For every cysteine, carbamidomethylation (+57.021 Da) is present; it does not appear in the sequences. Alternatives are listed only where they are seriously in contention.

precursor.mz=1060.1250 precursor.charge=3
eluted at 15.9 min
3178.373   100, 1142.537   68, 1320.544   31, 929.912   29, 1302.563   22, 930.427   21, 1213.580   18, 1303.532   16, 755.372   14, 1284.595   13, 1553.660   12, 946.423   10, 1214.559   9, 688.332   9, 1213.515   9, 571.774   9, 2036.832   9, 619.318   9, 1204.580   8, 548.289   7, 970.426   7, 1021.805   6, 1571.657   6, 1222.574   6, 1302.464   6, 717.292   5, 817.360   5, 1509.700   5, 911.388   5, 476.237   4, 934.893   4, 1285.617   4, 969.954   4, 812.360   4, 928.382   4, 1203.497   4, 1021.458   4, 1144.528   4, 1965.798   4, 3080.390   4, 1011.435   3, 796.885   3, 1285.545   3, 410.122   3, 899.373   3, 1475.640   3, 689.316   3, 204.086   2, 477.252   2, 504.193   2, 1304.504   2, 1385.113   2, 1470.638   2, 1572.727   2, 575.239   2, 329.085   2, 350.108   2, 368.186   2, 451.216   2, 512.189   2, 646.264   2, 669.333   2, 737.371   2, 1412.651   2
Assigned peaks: 476.237 is y(4)+; 688.332 is y(6)+; 817.360 is y(7)+; 946.423 is y(8)+; 1142.537 is y(10)+; 571.774 is y(10)++; 1213.580 is y(11)+; 1284.595 is y(12)+; 1412.651 is y(14)+; 1509.700 is y(15)+; 755.372 is y(15)++; 929.912 is y(18)++; 1385.113 is y(26)++; 1475.640 is y(27)++; 1320.544 is b(11)+; 1965.798 is b(18)+; 2036.832 is b(19)+; 669.333 is y(13)-H2O++; 796.885 is y(16)-H3PO4++; 970.426 is y(19)-H2O++; 1222.574 is b(11)-H3PO4+; 1303.532 is b(11)-NH3+; 1470.638 is b(13)-H2O+; 1571.657 is b(14)-H3PO4+; 1285.545 is b(24)-H2O++; 3178.373 is precursor+; 350.108 is PAT(+79.97) internal
ID: EVT(+79.97)PEANREDVPAT(+79.97)PGAAAPVEEPDTAER
Probability correct: 90%
Competing matches: -
Elemental formula: C126H202N36O56P2 | Error: -0.3 ppm | Backbone bonds with an ion: 12 of 28 | Measured neutral mass: 3177.353 Da | Order not fixed by the main ion series: E1-V2, P4-V11, P12-T14, G16-A17, P20-V21, P24-D25, T26-R29

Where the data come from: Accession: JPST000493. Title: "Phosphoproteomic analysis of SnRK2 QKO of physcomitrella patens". The study looks for phosphoproteins that act downstream of SnRK2 protein kinases in abscisic acid (ABA) signalling in the moss Physcomitrella patens. Phosphoproteomes of a SnRK2 quadruple knockout mutant were measured by label-free LC-MS/MS, presumably alongside wild type. The sample: organism: Physcomitrella patens. Proteins were digested with trypsin. Tandem mass spectra were obtained on TripleTOF 5600.